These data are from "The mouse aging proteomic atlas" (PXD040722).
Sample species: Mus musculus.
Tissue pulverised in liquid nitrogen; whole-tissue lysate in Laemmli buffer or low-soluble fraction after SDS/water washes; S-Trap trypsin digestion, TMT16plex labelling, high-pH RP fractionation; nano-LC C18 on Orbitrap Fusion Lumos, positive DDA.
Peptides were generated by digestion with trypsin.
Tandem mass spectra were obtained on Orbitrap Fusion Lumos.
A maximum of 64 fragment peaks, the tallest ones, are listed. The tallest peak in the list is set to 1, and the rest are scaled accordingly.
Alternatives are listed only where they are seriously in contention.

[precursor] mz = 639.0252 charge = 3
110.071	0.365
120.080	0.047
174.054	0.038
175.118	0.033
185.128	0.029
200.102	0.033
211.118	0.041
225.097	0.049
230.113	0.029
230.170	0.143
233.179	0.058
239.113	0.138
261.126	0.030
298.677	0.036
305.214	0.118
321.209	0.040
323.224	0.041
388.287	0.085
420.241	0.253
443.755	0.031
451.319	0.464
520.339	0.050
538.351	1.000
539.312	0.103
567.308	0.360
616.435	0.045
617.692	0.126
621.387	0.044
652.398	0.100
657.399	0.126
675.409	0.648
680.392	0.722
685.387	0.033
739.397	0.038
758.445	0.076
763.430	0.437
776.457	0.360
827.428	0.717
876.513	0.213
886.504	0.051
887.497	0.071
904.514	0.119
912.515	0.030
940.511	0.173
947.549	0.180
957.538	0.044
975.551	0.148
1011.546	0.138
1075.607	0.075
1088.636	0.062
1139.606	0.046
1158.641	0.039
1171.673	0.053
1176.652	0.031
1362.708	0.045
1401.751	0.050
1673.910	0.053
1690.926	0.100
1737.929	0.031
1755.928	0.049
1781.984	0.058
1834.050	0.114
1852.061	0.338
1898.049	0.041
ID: (+304.21)-DFLM(+15.99)LAQTHSK(+304.21)
Confidence: high, 99%
Modifications: a TMTpro tag on the N-terminus, oxidation on M4 and a TMTpro tag on K11 | Monoisotopic mass: 1914.0530 Da | Mass error: +0.4 ppm | Share of listed intensity explained: 84% | Bonds covered: 10 of 10 | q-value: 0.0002 | From protein: Oxysterol-binding protein 1 (Osbp, Q3B7Z2) | Position in protein: 276-286 | Species: Mus musculus | Measured neutral mass: 1914.054 Da | Residues whose order the peaks leave open: none
Peak identities: 110.071: Imm-H, 120.080: Imm-F, 185.128: internal LA, 200.102: internal AQ, 211.118: internal TH-CO, 225.097: internal HS, 230.113: internal QT, 239.113: internal TH, 261.126: internal LM(+15.99), 305.214: cleaved tag, 420.241: b1, 443.755: y5-H2O++, 451.319: y1, 520.339: y2-H2O, 538.351: y2, 539.312: a2, 567.308: b2, 617.692: prec-CH4SO+++, 652.398: a3, 657.399: y3-H2O, 675.409: y3, 680.392: b3, 758.445: y4-H2O, 763.430: b4-CH4SO, 776.457: y4, 827.428: b4, 876.513: b5-CH4SO, 886.504: y5-H2O, 887.497: y5-NH3, 904.514: y5, 912.515: a5, 940.511: b5, 947.549: b6-CH4SO, 957.538: y6-H2O, 975.551: y6, 1011.546: b6, 1075.607: b7-CH4SO, 1088.636: y7, 1139.606: b7, 1171.673: y8-CH4SO, 1176.652: b8-CH4SO